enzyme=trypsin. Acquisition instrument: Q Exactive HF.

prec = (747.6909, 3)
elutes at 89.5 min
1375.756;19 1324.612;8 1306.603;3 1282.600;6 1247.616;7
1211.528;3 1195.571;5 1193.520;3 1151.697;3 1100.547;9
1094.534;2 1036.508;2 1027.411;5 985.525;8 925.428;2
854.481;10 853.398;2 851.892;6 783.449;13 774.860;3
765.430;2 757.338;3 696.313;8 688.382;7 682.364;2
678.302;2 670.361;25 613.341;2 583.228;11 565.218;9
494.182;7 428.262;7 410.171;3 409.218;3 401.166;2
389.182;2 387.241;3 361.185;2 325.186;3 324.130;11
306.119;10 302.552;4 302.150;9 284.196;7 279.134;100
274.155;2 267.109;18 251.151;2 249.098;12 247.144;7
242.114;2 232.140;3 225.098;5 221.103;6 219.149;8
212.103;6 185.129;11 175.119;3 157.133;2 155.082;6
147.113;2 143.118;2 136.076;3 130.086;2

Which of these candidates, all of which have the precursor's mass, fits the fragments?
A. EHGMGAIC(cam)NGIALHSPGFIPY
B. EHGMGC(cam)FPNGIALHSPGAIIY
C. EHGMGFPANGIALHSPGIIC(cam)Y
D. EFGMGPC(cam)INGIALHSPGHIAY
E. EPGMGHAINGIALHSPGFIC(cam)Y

Select A (EHGMGAIC(cam)NGIALHSPGFIPY). The counts of b and y ions that match are 11 for A, 3 for B, 2 for C, 0 for D and 0 for E.

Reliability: 0.99
Annotation:
m/z 279.13: y2
m/z 267.11: b2
m/z 324.13: b3
m/z 583.23: b6
m/z 696.31: b7
m/z 1027.41: b10
m/z 1211.53: b12
m/z 1324.61: b13
m/z 774.86: b15++
m/z 851.89: b17++
m/z 925.43: b18++
m/z 249.10: b2-H2O
m/z 306.12: b3-H2O
m/z 494.18: b5-H2O
m/z 565.22: b6-H2O
m/z 678.30: b7-H2O
m/z 1193.52: b12-H2O
m/z 1306.60: b13-H2O
m/z 155.08: int PG
m/z 157.13: int AI-CO
m/z 185.13: int AI
m/z 225.10: int HS
m/z 242.11: int SPG
m/z 251.15: int LH
m/z 302.15: int PGF
m/z 389.18: int SPGF
m/z 409.22: int ALHS
m/z 136.08: immonium Y